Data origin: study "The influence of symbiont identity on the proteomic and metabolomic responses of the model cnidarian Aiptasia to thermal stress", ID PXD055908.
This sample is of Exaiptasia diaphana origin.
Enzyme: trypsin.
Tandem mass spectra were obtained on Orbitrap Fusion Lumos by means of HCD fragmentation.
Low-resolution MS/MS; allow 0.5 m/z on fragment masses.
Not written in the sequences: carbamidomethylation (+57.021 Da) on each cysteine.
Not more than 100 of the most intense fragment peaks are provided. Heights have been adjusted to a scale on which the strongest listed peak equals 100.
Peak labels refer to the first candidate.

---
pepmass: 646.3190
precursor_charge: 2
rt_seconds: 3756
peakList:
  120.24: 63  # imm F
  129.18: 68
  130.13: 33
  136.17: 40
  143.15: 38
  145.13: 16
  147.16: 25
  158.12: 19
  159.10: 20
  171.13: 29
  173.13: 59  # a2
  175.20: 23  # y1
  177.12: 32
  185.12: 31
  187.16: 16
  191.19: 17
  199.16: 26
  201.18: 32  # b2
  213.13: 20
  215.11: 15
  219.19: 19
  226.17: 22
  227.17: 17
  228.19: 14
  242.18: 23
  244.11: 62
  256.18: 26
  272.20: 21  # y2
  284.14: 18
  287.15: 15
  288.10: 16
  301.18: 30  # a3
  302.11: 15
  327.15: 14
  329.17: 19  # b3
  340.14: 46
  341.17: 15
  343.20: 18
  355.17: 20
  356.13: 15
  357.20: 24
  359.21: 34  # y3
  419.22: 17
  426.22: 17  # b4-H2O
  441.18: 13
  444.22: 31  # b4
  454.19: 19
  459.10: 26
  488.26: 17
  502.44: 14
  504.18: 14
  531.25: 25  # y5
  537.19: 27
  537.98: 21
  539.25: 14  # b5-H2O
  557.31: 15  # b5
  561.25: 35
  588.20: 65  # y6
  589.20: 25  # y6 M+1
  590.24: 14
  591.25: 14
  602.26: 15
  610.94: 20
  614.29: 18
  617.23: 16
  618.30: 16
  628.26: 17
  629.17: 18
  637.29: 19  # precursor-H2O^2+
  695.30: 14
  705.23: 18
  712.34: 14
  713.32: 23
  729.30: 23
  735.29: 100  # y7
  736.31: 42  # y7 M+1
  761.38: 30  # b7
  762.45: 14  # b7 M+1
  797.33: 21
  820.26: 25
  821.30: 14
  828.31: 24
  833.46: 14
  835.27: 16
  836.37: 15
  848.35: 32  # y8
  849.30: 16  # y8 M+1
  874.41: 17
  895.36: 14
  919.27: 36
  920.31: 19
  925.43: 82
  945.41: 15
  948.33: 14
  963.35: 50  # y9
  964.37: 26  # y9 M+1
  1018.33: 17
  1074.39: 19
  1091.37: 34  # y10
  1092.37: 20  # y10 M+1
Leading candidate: SIQDIFGGDSPR [99%]
Elemental formula: C55H86N16O20; Calculated mass: 1290.6204 Da; Explained intensity: 34%; Bond coverage: 9 of 11; Neutral mass: 1290.623 Da